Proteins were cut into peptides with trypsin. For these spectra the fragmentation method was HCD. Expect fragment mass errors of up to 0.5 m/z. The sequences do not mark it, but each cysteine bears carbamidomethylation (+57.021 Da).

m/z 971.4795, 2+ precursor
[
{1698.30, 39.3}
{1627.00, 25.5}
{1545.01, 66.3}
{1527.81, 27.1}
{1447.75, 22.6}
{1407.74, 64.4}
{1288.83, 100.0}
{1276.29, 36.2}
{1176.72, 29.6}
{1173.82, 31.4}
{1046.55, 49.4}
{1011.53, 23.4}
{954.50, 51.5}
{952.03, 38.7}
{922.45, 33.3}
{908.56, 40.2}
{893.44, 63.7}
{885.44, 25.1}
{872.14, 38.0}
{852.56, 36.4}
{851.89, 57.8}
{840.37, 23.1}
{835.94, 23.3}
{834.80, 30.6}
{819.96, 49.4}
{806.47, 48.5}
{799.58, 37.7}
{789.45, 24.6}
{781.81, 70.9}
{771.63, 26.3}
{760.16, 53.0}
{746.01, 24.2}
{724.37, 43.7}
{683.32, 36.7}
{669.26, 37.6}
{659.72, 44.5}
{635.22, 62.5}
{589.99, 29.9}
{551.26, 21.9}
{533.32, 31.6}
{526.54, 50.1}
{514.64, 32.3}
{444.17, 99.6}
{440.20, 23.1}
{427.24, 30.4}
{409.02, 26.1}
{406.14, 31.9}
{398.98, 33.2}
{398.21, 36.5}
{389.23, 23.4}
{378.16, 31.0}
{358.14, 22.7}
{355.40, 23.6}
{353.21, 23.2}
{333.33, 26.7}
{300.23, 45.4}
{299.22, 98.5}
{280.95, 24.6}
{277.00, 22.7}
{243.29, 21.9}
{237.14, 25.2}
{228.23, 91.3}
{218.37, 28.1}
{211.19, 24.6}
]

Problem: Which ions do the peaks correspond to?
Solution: 218.37 (y2), 333.33 (y3), 789.45 (y8), 1046.55 (y10), 1288.83 (y12), 1545.01 (y14), 228.23 (b2), 299.22 (b3), 398.21 (b4), 526.54 (b5), 771.63 (y8-H2O), 1527.81 (y14-NH3), 1627.00 (y15-NH3), 211.19 (b2-NH3)

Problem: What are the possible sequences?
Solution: VQAVQQLEEQEGAAQDAK (very strong)

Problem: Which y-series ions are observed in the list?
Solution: y2, y3, y8, y10, y12 and y14.

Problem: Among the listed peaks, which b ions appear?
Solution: b2, b3, b4 and b5.

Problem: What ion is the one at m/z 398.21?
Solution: m/z 398.21, ion b4, the first 4 residues (VQAV), charge 1+.

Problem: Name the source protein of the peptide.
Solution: Chaperone protein DnaK (dnaK, Q9RY23), residues 540 to 557.